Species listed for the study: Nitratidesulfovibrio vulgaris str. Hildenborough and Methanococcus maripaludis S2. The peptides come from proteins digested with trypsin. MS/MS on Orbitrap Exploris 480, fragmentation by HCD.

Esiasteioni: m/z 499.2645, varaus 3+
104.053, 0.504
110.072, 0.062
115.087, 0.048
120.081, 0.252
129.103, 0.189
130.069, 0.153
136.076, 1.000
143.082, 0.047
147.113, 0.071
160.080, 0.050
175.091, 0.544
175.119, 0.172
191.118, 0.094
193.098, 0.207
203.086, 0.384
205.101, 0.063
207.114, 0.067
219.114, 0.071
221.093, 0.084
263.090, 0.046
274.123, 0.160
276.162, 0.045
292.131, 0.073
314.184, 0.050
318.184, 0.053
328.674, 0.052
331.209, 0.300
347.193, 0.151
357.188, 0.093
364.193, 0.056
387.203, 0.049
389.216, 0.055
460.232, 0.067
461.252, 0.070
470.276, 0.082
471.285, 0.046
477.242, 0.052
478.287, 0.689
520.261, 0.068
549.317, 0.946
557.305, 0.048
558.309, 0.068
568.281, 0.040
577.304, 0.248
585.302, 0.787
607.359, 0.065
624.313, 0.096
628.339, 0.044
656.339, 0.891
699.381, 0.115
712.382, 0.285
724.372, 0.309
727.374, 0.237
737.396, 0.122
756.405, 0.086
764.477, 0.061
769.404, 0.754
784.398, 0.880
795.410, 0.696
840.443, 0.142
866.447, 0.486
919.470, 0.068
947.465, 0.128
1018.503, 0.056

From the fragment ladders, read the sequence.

For the precursor at m/z 499.2645 in charge state 3+, the neutral mass is 1494.772 Da.

y ions in order from the C-terminus, measured from water plus a proton (19.018):
y1 175.119: +156.101 = R
y? 331.209: +156.090 = a gap consistent with R, or G + V
y? 549.317: +218.108 = a gap consistent with A + F
y? 712.382: +163.065 = Y
y? 769.404: +57.022 = G
y? 840.443: +71.039 = A
Between the last y ion and the whole peptide (MH+): 655.34 = an unresolved gap

b series (read from the N-terminus; start 1.007, a proton):
b? 357.188: +356.181 = an unresolved gap
b? 470.276: +113.088 = L/I
b? 585.302: +115.026 = D
b? 656.339: +71.037 = A
b? 727.374: +71.035 = A
b? 784.398: +57.024 = G
b? 947.465: +163.067 = Y
b? 1018.503: +71.038 = A

Given the precursor mass, the b ion at 1018.503 and the y ion at 331.209 break bonds that are 147.07 apart: F

Result: [gap 356.181]LDAAGYAF[gap 156.090]R, incomplete where a mass is shown. Each L may be isoleucine.

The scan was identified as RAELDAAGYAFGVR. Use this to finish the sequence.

356.181 Da is RAE, whose residues add up to 356.181.
156.090 Da is GV, whose residues add up to 156.090.
The whole peptide comes to 1494.758 Da, against 1494.772 measured.

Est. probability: 99%
What each peak is: AA-CO internal = 115.087; immonium F = 120.081; immonium Y = 136.076; AA internal = 143.082; y_1 = 175.119; AF-CO internal = 191.118; GY-CO internal = 193.098; AF internal = 219.114; GY internal = 221.093; AGY internal = 292.131; y_3-NH3 = 314.184; b_6++ = 328.674; y_3 = 331.209; b_3 = 357.188; b_7++ = 364.193; y_4-NH3 = 461.252; b_4 = 470.276; y_5 = 549.317; a_5 = 557.305; b_5-NH3 = 568.281; b_5 = 585.302; b_6 = 656.339; a_7 = 699.381; y_6 = 712.382; b_7 = 727.374; a_8 = 756.405; y_7 = 769.404; b_8 = 784.398; y_8 = 840.443; a_9 = 919.470; b_9 = 947.465; b_10 = 1018.503